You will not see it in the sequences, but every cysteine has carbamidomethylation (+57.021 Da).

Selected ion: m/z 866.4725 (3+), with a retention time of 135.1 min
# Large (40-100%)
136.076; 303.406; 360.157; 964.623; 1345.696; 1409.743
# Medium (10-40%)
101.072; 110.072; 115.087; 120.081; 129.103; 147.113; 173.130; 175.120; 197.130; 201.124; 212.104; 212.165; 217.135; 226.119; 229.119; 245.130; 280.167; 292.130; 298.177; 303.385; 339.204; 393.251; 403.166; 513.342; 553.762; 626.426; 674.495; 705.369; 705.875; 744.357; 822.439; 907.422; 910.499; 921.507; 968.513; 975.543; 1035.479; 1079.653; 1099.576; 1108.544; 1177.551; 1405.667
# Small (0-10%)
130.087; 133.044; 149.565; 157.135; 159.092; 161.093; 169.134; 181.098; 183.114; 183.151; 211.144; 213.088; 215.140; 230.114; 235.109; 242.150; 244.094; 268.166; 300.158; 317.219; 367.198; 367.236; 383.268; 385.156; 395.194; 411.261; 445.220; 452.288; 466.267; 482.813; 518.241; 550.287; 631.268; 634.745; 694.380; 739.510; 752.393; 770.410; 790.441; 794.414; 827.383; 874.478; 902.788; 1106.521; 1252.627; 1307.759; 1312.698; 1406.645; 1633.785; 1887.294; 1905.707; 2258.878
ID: RESEELYQAAIDIDPQLLPVAVK, probability 0.99
Mods: none
Calculated monoisotopic mass: 2596.3748 Da
Explained intensity: 31%
Backbone bonds with an ion: 15 of 22
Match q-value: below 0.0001
Protein: Large ribosomal subunit protein mL40 (mRpL40, Q9VGP7)
Taxon: Drosophila melanogaster
Order not shown by the fragments: R1-E5, P15-Q16, P19-V20, A21-V22
Annotation: imm. Q at 101.072 | y1-H2O at 129.103 | y1-NH3 at 130.087 | imm. Y at 136.076 | y1 at 147.113 | PVA internal at 268.166 | AID internal at 300.158 | y3 at 317.219 | PQL internal at 339.204 | PVAV internal at 367.236 | PQLL internal at 452.288 | y9 2+ at 482.813 | y5 at 513.342 | b8 2+ at 518.241 | b9 2+ at 553.762 | y6 at 626.426 | b5 at 631.268 | y7 at 739.510 | b6 at 744.357 | b7 at 907.422 | y9 at 964.623 | y18-NH3 2+ at 975.543 | b8 at 1035.479 | y10 at 1079.653 | b9 at 1106.521 | b10 at 1177.551 | y12 at 1307.759 | b12 at 1405.667 | b14 at 1633.785

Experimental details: The biological material was derived from Drosophila melanogaster. The protease here was trypsin. The method of fragmentation was HCD.